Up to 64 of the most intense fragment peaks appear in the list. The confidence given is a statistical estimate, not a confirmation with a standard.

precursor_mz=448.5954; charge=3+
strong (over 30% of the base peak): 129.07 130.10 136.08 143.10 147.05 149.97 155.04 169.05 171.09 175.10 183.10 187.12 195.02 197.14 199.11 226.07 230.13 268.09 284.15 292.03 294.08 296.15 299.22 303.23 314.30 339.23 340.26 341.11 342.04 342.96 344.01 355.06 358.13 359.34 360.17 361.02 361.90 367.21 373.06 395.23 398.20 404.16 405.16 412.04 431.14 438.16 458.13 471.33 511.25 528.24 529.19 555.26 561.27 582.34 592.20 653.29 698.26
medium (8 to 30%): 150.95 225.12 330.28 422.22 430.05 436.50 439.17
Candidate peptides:
* KSPVVAAVGIQM[Oxidation]K	99%
PTMs: oxidation on M12
Molecular formula: C59H106N16O17S
Theoretical neutral mass: 1342.7643 Da
Bonds covered: 7 of 12
Neutral mass: 1342.764 Da
Order not shown by the fragments: K1-V5, G9-I10
Peak identities:
y5: 592.20
y1: 147.05
b6: 582.34
y2: 294.08
b5: 511.25
b7: 653.29
y3: 422.22

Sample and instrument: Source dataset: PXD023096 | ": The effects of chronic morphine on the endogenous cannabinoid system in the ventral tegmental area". Sampled organism(s): Rattus norvegicus. Sample conditions: strain: Sprague Dawley; material: ventral tegmental area tissue; extract: RIPA lysate, SDS-PAGE in-gel trypsin digest. MS used: Orbitrap Fusion Lumos. Fragment masses are of low resolution, good to about 0.5 m/z.